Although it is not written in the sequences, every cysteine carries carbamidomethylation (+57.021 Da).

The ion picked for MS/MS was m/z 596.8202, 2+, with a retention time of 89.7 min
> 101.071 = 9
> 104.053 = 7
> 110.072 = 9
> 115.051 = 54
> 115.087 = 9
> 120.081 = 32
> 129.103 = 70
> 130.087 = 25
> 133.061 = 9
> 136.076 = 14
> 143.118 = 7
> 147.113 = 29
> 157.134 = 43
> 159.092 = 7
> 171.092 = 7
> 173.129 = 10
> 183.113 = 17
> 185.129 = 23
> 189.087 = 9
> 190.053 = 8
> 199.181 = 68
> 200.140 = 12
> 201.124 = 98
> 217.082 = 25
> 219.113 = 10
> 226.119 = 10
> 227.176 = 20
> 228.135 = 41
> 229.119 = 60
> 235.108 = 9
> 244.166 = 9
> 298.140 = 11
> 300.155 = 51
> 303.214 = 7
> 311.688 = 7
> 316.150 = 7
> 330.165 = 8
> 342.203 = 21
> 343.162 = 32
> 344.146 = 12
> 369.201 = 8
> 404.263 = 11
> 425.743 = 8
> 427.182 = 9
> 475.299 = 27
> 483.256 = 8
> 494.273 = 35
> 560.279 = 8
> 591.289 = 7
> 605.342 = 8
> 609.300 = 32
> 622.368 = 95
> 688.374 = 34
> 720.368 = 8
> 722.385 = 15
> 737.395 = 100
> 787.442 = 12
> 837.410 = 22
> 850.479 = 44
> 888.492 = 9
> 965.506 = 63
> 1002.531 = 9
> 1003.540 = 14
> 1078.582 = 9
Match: (carb)-ALDIDFATRK
Match confidence: 85%
Close rivals: n/a
Mods: carbamylation on the N-terminus
Calculated mass: 1191.6248 Da
Precursor mass error: +0.9 ppm
From protein: Retinol-binding protein 2 (Rbp2, Q08652)
Position in protein: 23-32
Residues whose order the peaks leave open: none
Explained peaks:
115.05 → b1
120.08 → F immonium
129.10 → y1-H2O
130.09 → y1-NH3
147.11 → y1
200.14 → a2
201.12 → int LD-CO
219.11 → int FA
228.14 → b2
229.12 → int LD
303.21 → y2
311.69 → y5²⁺
342.20 → int LDI
343.16 → b3
344.15 → int DID
369.20 → y6²⁺
404.26 → y3
425.74 → y7²⁺
475.30 → y4
483.26 → y8²⁺
605.34 → y5-NH3
622.37 → y5
720.37 → y6-NH3
737.40 → y6
850.48 → y7
965.51 → y8
1078.58 → y9

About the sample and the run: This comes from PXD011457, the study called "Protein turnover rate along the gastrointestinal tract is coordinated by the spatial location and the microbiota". Sample source (organism): Mus musculus. Conditions of this sample: fraction: SAX fraction pH 11. The proteins underwent trypsin digestion. Fragmented using HCD.